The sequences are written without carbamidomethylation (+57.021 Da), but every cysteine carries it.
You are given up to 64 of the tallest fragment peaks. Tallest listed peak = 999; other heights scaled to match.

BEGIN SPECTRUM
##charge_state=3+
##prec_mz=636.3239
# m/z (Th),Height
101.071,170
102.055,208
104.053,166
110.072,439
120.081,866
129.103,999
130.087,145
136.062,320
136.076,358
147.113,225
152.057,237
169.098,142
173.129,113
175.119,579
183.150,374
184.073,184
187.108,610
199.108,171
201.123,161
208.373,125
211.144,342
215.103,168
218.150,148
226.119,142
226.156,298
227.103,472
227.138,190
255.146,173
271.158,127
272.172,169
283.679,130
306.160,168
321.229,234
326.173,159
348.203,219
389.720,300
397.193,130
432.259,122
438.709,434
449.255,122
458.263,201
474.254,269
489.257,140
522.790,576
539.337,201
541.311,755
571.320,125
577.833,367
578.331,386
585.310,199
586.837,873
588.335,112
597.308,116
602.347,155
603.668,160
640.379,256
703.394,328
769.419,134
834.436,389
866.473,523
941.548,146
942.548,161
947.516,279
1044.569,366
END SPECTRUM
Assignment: RRAS(+79.97)LETFPEVPATPR
Est. probability: 99%
Also possible: nothing close
Formula: C80H132N25O27P | Calculated mass: 1905.9462 Da | Backbone bonds with an ion: 7 of 15 | Source protein: Ysc84 actin-binding domain-containing protein (NCU08844, Q7S8X1) | Neutral mass: 1905.950 Da | Order taken from the database: R1-E6, T7-F8, P12-T14
Annotated peaks: 102.055 imm(E); 120.081 imm(F); 175.119 y1+; 227.138 b4-H3PO4++; 255.146 y2-NH3+; 271.158 y5++; 272.172 y2+; 283.679 b5-H3PO4++; 326.173 int. PEV; 348.203 b6-H3PO4++; 397.193 b6++; 438.709 b7-H2O++; 541.311 y5+; 585.310 b10-H3PO4++; 603.668 precursor-H3PO4+++; 640.379 y6+; 769.419 y7+; 866.473 y8+

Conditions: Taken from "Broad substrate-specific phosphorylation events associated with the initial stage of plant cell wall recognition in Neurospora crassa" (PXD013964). The biological material was derived from Neurospora crassa. The sample: strain: FGSC 2489; genotype: wild type; medium: Vogel's salts, pre-grown on 2% sucrose; treatment: cellobiose; dose: 0.5%; time: 2 minute; extract: IMAC phosphopeptide enrichment. The peptides result from digestion with trypsin. MS instrument: Q Exactive.